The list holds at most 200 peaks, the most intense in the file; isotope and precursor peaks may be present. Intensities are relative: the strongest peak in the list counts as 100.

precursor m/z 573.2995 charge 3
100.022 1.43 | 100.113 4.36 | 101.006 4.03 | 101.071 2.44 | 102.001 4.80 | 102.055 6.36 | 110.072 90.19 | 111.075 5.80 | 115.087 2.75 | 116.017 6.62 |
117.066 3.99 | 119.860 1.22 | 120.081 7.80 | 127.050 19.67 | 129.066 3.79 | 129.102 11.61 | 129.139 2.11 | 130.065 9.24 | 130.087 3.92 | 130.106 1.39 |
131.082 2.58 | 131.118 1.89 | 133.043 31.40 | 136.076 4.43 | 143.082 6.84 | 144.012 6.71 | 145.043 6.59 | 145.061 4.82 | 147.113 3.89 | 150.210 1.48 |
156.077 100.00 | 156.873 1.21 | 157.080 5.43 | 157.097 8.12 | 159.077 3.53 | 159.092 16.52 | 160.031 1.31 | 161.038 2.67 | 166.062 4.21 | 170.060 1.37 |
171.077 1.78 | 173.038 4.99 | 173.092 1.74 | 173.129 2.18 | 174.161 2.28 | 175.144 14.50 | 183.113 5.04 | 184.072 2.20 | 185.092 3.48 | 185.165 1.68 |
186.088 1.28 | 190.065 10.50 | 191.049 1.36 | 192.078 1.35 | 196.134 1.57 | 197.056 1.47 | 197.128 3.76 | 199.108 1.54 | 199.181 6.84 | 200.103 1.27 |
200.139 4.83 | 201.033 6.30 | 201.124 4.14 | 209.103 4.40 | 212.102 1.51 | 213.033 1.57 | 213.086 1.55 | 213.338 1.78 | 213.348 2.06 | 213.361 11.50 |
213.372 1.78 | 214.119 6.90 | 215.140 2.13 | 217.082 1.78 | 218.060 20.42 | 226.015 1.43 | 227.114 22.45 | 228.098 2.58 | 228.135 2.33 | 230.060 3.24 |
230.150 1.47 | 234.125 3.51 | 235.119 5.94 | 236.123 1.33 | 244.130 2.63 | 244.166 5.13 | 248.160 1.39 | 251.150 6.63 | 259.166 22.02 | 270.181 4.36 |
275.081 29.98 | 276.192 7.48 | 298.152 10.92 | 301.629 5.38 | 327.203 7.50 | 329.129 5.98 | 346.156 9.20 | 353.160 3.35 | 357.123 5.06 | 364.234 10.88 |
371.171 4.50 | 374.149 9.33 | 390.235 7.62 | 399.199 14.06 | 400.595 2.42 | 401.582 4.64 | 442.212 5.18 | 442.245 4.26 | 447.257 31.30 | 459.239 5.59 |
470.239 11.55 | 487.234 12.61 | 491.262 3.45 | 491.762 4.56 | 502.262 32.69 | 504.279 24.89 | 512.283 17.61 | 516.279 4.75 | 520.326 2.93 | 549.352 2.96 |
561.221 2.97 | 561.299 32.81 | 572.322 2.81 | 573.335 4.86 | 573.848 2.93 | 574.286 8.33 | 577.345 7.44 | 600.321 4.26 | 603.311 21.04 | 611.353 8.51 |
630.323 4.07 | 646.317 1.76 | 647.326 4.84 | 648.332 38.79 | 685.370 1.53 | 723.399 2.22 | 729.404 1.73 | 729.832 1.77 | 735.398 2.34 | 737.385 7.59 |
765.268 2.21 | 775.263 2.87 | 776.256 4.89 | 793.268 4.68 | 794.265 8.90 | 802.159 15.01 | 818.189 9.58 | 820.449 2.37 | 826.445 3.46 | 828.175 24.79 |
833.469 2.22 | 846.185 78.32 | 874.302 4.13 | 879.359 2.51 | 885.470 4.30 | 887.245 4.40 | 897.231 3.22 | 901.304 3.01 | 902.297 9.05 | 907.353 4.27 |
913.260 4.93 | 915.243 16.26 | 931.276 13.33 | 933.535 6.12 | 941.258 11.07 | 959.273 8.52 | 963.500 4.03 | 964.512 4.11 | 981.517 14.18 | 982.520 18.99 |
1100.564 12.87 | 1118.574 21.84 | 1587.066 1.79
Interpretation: C[Carbamidomethyl]GGVLIHPSWVLTAAH
Match confidence: 99%
Molecular formula: C78H120N22O20S
Calculated monoisotopic mass: 1716.8770 Da
Error: -0.2 ppm
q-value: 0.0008
Precursor neutral mass: 1716.877 Da
Cleavage: one end was not made by the enzyme
Peak annotations: y1+ (156.077), y2+ (227.114), y3+ (298.152), y4+ (399.199), y4++ (200.103), y5+ (512.283), y6+ (611.353), y9+ (981.517), y9++ (491.262), y10+ (1118.574), b2+ (218.060), b3+ (275.081), b4+ (374.149), b5+ (487.234), b6+ (600.321), b7+ (737.385), y2-H2O+ (209.103), y9-H2O+ (963.500), y10-H2O+ (1100.564), a1+ (133.043), a2+ (190.065), a4+ (346.156), a5+ (459.239), a6+ (572.322), internal GGV (214.119), internal TAA (244.130), internal GVL (270.181), internal GGVL (327.203), internal PSW-H2O (353.160), internal LIH (364.234), internal PSW (371.171), internal PSWV (470.239), immonium H (110.072), immonium W (159.092), immonium H 13C (111.075), y1+ 13C (157.080)

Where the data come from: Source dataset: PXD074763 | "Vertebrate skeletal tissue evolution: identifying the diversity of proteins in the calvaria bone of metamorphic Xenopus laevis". Source species: Xenopus laevis. The sample: material: calvaria bone (frontoparietal); time: stage NF60 (metamorphic tadpole). Proteolysis was carried out with trypsin. The data come from Q Exactive HF-X. Charge deconvolution was applied to those fragments whose charge was readable.